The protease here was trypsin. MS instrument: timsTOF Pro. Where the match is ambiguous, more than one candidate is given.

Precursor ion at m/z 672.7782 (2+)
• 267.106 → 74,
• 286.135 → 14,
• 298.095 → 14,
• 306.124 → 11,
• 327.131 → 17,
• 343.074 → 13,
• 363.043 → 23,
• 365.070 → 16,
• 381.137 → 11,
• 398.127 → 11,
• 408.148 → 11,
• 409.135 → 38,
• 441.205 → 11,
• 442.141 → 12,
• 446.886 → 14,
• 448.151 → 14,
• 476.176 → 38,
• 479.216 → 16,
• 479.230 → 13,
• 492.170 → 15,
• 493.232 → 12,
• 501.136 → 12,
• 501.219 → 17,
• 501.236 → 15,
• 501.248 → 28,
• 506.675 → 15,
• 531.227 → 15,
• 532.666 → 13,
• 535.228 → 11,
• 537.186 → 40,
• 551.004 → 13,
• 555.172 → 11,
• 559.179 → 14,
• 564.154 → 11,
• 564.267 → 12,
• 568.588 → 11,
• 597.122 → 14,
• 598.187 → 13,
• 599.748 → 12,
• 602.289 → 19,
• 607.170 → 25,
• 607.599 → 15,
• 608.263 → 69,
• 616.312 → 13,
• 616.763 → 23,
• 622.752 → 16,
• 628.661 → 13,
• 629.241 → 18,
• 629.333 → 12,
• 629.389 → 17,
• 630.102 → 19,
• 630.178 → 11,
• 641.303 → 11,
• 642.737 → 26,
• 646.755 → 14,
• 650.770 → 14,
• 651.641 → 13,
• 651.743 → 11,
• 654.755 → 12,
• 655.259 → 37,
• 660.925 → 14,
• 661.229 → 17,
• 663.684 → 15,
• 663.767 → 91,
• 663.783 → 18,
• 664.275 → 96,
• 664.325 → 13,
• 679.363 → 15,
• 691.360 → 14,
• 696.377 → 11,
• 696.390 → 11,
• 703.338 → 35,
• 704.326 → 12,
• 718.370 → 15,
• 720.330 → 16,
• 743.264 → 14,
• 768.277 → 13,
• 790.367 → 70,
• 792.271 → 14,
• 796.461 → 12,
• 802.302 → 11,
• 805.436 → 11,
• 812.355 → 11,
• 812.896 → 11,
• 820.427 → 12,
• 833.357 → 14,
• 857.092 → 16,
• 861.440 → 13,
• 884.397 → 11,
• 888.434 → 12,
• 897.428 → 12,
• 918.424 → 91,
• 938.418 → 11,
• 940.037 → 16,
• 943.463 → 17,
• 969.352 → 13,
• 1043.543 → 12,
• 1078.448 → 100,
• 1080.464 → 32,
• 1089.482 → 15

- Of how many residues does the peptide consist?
  The peptide is 10 residues long.

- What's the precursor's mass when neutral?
  It is 1343.542 Da, since (m/z − 1.00728) × 2 gives that value.

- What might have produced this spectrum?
  1) EHC[+57.0215]QSTTYYR (99%)

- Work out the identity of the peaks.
  501.248 is y3 | 602.289 is y4 | 703.338 is y5 | 790.367 is y6 | 918.424 is y7 | 1078.448 is y8 | 608.263 is y9++ | 267.106 is b2 | 743.264 is b6 | 531.227 is y8-NH3++ | 599.748 is y9-NH3++ | 409.135 is b3-H2O | 537.186 is b4-H2O | 663.783 is parent-H2O++ | 664.275 is parent-NH3++

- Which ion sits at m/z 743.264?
  The peak at m/z 743.264 belongs to b6, i.e. the first 6 residues (EHCQST), charge 1+.

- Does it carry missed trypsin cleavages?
  None present.

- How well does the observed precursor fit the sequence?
  Referenced to the computed m/z of 672.7855, the error is -10.9 ppm.

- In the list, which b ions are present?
  b2 and b6.